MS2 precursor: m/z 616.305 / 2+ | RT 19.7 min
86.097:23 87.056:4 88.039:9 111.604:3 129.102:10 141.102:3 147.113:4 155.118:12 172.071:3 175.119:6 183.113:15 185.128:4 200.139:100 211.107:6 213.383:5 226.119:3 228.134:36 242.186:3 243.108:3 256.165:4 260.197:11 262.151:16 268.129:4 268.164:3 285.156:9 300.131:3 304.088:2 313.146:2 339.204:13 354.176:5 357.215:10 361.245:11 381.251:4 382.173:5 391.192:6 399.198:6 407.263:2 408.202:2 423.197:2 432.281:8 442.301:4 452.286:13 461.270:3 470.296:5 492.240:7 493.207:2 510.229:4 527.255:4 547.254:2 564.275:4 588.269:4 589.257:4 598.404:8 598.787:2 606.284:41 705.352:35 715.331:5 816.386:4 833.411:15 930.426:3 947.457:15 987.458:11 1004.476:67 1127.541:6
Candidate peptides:
#1 NLGNQVNTESR: very high, 99%
Theoretical neutral mass: 1230.5953 Da
Explained intensity: 67%
Backbone bonds with an ion: 9 of 10
Measured neutral mass: 1230.595 Da
Order taken from the database: N1-L2
Marked peaks:
* 175.119 = y1
* 262.151 = y2
* 391.192 = y3
* 492.240 = y4
* 606.284 = y5
* 705.352 = y6
* 833.411 = y7
* 947.457 = y8
* 1004.476 = y9
* 228.134 = b2
* 285.156 = b3
* 399.198 = b4
* 527.255 = b5
* 588.269 = y5-18
* 589.257 = y5-17
* 816.386 = y7-17
* 408.202 = y7-18^2
* 930.426 = y8-17
* 211.107 = b2-17
* 268.129 = b3-17
* 382.173 = b4-17
* 510.229 = b5-17
* 87.056 = a1
* 200.139 = a2
* 172.071 = int. GN
* 243.108 = int. NQ
* 300.131 = int. GNQ
* 86.097 = imm(L/I)

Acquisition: The material is from Maribacter sp. MAR_2009_72. Sample details: strain: MAR_2009_72 (DSM 29384); material: cells; medium: HaHa_100V with 0.3 g/L casamino acids; treatment: galactose; dose: 2 g/L; time: harvest at OD600 0.25. The proteins had been digested by trypsin. MS/MS on Q Exactive HF, fragmentation by HCD.